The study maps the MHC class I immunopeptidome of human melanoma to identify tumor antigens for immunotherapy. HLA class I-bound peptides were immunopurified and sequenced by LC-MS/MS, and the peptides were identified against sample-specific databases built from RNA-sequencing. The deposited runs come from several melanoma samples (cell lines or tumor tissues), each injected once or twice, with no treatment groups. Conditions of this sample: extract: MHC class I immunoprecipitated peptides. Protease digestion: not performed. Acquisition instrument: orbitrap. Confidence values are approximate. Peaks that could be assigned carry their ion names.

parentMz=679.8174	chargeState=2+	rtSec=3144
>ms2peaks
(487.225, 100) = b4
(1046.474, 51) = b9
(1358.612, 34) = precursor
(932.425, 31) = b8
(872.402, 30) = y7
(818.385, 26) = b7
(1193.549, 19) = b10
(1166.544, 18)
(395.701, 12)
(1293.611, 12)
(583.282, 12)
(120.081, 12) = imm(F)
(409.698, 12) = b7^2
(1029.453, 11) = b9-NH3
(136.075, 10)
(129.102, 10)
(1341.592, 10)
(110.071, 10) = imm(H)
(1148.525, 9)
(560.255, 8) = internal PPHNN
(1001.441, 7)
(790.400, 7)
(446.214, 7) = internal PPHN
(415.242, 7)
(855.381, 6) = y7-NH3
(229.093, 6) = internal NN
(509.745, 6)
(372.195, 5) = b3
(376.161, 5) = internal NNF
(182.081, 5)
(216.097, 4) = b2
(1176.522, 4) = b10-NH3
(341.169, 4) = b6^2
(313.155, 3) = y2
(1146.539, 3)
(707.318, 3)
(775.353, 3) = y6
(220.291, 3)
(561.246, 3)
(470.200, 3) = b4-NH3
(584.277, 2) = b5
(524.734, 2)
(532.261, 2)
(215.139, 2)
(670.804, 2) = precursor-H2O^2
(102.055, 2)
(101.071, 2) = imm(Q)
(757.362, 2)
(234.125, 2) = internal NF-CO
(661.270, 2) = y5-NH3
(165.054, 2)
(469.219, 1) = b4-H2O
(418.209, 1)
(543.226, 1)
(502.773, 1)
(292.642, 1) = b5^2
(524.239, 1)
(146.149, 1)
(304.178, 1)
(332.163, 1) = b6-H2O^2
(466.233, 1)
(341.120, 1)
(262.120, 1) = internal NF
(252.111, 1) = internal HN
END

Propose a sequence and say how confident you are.
SQRDPPHNNFF
Assignment confidence: confident, 99%
Alternative assignments: none close

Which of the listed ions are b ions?
b2, b3, b4, b5, b6, b7, b8, b9 and b10.

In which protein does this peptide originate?
SUMO-activating enzyme subunit 1 (SAE1, Q9UBE0), residues 319 to 329.